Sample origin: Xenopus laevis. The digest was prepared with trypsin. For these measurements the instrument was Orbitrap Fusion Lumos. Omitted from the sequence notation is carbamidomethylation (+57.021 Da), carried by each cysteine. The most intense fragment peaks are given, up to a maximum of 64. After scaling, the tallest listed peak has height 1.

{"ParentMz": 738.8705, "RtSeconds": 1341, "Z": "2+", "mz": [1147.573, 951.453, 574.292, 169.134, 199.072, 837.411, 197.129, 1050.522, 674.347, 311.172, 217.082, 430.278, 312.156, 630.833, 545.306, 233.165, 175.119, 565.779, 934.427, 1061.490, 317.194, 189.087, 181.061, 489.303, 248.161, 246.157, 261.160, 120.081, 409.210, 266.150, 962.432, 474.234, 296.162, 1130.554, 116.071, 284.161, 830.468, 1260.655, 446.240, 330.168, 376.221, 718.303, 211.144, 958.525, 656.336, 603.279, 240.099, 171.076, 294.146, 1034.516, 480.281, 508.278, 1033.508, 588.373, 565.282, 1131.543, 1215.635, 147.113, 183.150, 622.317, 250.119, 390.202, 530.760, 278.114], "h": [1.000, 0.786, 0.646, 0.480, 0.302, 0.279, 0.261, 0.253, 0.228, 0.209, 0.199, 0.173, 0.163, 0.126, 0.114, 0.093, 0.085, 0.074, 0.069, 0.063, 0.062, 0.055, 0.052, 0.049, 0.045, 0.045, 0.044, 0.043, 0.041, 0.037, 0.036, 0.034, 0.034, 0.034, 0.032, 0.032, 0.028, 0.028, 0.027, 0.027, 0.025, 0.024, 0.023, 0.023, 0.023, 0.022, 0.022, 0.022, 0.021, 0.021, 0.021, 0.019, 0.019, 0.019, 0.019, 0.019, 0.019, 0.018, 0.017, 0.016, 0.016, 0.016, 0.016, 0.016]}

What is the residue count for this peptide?
A total of 13 residues.

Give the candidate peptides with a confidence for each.
ESLPVNYEDLAAR
Match confidence: 99%

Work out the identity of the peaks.
169.13 -> internal-PV-CO, 175.12 -> y1, 183.15 -> internal-LP-CO, 189.09 -> a2, 197.13 -> internal-PV, 199.07 -> b2-H2O, 211.14 -> internal-LP, 217.08 -> b2, 246.16 -> y2, 250.12 -> internal-NY-CO, 278.11 -> internal-NY, 311.17 -> internal-PVN, 312.16 -> b3-H2O, 317.19 -> y3, 330.17 -> b3, 409.21 -> b4-H2O, 430.28 -> y4, 474.23 -> internal-PVNY, 508.28 -> b5-H2O, 545.31 -> y5, 565.28 -> y10-H2O++, 565.78 -> y10-NH3++, 574.29 -> y10++, 603.28 -> internal-PVNYE, 622.32 -> b6-H2O, 630.83 -> y11++, 656.34 -> y6-H2O, 674.35 -> y6, 718.30 -> internal-PVNYED, 837.41 -> y7, 934.43 -> y8-NH3, 951.45 -> y8, 1050.52 -> y9, 1130.55 -> y10-NH3, 1147.57 -> y10, 1260.66 -> y11
Probable second peptide in the scan: FLEQQNQVLQTK/2 at m/z 738.40, with 147.11 -> y1, 248.16 -> y2, 261.16 -> b2, 376.22 -> y3, 390.20 -> b3, 489.30 -> y4, 588.37 -> y5, 1215.64 -> y10